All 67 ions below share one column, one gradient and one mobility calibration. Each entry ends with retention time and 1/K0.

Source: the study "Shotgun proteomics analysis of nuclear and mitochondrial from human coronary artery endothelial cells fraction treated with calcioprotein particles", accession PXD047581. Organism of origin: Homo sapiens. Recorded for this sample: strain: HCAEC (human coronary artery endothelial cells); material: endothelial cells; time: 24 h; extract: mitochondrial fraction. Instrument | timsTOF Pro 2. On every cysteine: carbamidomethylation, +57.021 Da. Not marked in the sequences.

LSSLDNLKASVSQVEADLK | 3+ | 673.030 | 42.6 min | 0.861
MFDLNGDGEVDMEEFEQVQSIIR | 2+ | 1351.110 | 51.4 min | 1.341
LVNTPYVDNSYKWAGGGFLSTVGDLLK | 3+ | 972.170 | 51.4 min | 1.173
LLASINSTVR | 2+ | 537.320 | 20.7 min | 0.834
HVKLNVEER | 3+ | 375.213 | 8.0 min | 0.735
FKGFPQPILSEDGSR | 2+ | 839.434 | 29.4 min | 1.050
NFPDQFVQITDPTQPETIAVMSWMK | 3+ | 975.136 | 52.1 min | 1.121
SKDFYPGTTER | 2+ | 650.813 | 10.2 min | 0.920
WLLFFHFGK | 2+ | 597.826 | 47.7 min | 0.919
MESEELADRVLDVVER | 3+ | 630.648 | 41.5 min | 0.798
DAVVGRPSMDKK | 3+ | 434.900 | 8.3 min | 0.714
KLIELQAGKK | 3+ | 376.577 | 9.5 min | 0.718
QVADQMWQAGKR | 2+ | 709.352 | 13.8 min | 0.957
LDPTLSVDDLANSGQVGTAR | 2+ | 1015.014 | 36.1 min | 1.161
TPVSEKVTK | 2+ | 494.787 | 7.3 min | 0.831
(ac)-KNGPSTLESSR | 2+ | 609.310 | 8.2 min | 0.881
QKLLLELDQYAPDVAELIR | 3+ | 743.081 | 50.5 min | 0.908
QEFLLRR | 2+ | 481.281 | 14.0 min | 0.833
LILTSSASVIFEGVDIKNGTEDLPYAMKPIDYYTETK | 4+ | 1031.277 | 50.3 min | 1.124
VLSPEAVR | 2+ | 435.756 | 13.4 min | 0.779
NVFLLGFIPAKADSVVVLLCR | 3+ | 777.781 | 52.4 min | 1.068
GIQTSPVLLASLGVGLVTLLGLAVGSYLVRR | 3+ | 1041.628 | 54.8 min | 1.260
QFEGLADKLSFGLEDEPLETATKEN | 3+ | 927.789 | 44.8 min | 1.015
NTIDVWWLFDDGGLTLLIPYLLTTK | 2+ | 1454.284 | 54.6 min | 1.420
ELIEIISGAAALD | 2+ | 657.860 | 50.2 min | 0.936
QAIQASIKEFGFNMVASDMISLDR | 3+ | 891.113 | 49.4 min | 0.993
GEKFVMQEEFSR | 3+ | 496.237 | 20.9 min | 0.770
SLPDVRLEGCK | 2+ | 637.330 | 18.6 min | 0.955
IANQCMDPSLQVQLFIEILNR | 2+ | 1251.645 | 53.2 min | 1.304
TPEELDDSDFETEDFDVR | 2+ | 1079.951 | 36.6 min | 1.147
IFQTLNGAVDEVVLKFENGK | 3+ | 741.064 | 48.4 min | 0.964
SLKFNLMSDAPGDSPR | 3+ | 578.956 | 28.8 min | 0.892
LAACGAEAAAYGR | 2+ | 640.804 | 13.7 min | 0.916
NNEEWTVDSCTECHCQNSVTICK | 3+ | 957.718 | 21.4 min | 0.967
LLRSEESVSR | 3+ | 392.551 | 8.4 min | 0.743
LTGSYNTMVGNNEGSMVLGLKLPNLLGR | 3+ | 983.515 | 49.8 min | 1.161
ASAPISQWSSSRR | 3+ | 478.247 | 12.6 min | 0.749
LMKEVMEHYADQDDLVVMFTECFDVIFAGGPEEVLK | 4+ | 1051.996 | 54.3 min | 1.036
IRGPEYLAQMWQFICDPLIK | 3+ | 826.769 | 52.3 min | 0.956
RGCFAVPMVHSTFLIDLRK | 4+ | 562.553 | 37.8 min | 0.832
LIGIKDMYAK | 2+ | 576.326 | 22.1 min | 0.915
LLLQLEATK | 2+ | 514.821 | 30.2 min | 0.841
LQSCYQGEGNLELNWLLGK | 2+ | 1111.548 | 47.0 min | 1.232
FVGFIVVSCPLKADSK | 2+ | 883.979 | 38.7 min | 1.147
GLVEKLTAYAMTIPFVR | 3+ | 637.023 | 51.2 min | 0.920
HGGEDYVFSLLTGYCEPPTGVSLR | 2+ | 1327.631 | 48.7 min | 1.344
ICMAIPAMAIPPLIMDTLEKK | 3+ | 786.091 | 52.9 min | 1.117
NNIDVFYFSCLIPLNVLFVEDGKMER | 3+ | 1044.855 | 53.9 min | 1.052
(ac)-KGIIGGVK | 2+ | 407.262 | 20.4 min | 0.748
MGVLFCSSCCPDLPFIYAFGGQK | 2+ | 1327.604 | 52.1 min | 1.342
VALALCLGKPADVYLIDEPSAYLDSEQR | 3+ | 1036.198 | 48.5 min | 1.062
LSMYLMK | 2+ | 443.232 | 27.0 min | 0.763
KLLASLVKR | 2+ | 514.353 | 12.2 min | 0.868
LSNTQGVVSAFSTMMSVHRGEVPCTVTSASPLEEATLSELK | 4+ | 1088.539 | 48.5 min | 1.153
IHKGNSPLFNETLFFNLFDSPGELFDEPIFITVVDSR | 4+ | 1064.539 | 54.4 min | 0.971
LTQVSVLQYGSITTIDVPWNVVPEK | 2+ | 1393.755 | 51.4 min | 1.409
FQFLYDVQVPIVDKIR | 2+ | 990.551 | 48.1 min | 1.203
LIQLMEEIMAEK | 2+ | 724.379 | 46.7 min | 1.005
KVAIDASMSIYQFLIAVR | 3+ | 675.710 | 51.1 min | 0.918
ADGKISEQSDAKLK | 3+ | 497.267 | 7.8 min | 0.771
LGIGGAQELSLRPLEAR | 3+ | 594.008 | 35.3 min | 0.891
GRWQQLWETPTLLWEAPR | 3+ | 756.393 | 48.3 min | 0.879
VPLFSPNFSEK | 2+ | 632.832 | 33.3 min | 0.944
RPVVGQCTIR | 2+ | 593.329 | 9.3 min | 0.890
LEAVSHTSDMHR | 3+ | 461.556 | 8.0 min | 0.746
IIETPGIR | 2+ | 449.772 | 17.7 min | 0.768
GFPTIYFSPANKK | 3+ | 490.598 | 30.0 min | 0.797